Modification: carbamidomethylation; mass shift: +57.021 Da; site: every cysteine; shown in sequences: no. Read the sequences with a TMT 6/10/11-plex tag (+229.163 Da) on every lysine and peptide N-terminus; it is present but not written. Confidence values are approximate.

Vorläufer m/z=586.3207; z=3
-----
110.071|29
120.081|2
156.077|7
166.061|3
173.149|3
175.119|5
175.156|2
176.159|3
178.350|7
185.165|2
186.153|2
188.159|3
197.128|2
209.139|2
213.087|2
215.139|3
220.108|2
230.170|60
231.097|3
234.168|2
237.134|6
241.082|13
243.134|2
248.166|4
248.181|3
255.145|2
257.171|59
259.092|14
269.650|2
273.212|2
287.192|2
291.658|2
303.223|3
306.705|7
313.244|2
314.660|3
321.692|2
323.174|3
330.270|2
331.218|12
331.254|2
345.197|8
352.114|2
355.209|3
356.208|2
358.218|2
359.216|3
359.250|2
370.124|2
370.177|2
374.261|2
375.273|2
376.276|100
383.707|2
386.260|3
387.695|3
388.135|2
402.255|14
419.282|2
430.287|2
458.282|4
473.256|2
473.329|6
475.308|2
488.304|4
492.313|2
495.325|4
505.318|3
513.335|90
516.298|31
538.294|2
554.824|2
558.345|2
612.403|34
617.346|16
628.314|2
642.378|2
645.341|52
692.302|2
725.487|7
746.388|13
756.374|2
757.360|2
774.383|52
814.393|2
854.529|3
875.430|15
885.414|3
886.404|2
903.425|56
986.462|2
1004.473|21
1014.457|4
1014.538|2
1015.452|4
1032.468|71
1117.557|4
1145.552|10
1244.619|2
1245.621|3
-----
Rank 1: TANEEEEIVHK [almost certain]
PTMs: only the fixed ones
Elemental formula: C70[13C]8H127N17[15N]2O26
Mass error: -0.3 ppm
Identified fragments: 110.071 (imm(H)), 209.139 (int(VH-CO)), 215.139 (int(EI-CO)), 230.170 (whole tag), 231.097 (int(EE-CO)), 237.134 (int(VH)), 241.082 (int(EE-H2O)), 243.134 (int(EI)), 257.171 (y2^2+), 259.092 (int(EE)), 303.223 (a1), 306.705 (y3^2+), 331.218 (b1), 359.250 (y1-NH3), 370.124 (int(EEE-H2O)), 374.261 (a2), 376.276 (y1), 388.135 (int(EEE)), 402.255 (b2), 488.304 (a3), 495.325 (y2-H2O), 513.335 (y2), 516.298 (b3), 612.403 (y3), 617.346 (a4), 628.314 (b4-NH3), 645.341 (b4), 725.487 (y4), 746.388 (a5), 756.374 (b5-H2O), 757.360 (b5-NH3), 774.383 (b5), 854.529 (y5), 875.430 (a6), 885.414 (b6-H2O), 886.404 (b6-NH3), 903.425 (b6), 1004.473 (a7), 1014.457 (b7-H2O), 1015.452 (b7-H2O 13C), 1032.468 (b7), 1117.557 (a8), 1145.552 (b8), 1244.619 (b9), 1245.621 (b9 13C)

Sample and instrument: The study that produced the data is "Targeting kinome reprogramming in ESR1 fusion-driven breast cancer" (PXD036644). Species in the dataset: Homo sapiens and Mus musculus. Recorded for this sample: material: patient-derived xenograft tumor; clinical group: ER-positive breast cancer; fraction: 05. Protein digestion was performed with trypsin. Spectra were acquired by HCD fragmentation; the instrument was LTQ Orbitrap.